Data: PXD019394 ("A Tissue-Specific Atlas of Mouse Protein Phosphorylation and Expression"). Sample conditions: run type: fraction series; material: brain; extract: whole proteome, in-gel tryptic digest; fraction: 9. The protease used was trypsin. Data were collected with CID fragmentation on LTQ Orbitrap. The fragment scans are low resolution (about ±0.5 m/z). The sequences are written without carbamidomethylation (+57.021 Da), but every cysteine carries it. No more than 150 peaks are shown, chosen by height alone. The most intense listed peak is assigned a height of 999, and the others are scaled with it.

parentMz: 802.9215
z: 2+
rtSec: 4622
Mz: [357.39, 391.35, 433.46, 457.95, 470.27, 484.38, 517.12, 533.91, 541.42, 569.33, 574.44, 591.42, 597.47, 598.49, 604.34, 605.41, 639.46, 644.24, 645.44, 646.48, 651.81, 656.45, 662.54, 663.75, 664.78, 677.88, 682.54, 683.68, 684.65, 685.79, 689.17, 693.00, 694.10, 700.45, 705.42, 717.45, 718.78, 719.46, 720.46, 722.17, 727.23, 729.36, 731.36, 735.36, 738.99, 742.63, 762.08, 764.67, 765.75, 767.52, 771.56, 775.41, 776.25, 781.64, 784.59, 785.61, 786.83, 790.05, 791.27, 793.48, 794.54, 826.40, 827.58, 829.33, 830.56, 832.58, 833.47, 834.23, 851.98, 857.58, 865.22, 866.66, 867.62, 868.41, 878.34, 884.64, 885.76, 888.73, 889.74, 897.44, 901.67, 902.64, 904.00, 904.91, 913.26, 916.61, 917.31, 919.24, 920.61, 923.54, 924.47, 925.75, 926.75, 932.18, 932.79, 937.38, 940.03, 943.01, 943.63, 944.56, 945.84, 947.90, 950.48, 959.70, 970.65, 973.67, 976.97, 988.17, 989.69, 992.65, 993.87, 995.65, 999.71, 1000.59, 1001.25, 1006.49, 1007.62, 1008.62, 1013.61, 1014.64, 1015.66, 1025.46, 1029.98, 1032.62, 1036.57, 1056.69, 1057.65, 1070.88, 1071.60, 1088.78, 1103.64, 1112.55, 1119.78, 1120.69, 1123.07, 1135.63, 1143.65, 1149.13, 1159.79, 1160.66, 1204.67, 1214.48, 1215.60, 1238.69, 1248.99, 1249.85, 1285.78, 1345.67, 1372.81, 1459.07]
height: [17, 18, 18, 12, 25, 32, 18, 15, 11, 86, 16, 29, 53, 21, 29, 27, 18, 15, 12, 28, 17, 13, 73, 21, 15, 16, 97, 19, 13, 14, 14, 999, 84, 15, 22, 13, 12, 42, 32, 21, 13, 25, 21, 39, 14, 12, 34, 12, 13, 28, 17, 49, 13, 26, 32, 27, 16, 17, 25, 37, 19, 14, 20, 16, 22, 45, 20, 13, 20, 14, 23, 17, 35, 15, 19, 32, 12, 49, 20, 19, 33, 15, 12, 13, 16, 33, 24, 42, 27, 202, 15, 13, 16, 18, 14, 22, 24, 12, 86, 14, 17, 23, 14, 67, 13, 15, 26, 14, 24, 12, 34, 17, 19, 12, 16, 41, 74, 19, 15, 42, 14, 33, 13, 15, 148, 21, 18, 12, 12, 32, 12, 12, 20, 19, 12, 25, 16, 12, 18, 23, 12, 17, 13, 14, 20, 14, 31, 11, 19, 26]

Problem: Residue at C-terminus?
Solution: Lysine, i.e. K.

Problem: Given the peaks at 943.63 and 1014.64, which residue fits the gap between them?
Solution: The difference is 71.01, which corresponds to alanine (A), residue mass 71.04.

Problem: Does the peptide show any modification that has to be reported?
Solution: No, none to report.

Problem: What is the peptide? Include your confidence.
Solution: GYPQAEALLAEAMLK, probability 0.99

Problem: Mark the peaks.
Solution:
mz,ion
591.42,y5
646.48,b6
662.54,y6
693.00,y13^2
830.56,b8
888.73,y8
889.74,y8 isotope
943.63,b9
944.56,b9 isotope
959.70,y9
1014.64,b10
1015.66,b10 isotope
1088.78,y10

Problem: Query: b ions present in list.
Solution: b6, b8, b9 and b10.

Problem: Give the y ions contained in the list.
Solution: y5, y6, y8, y9, y10 and y13.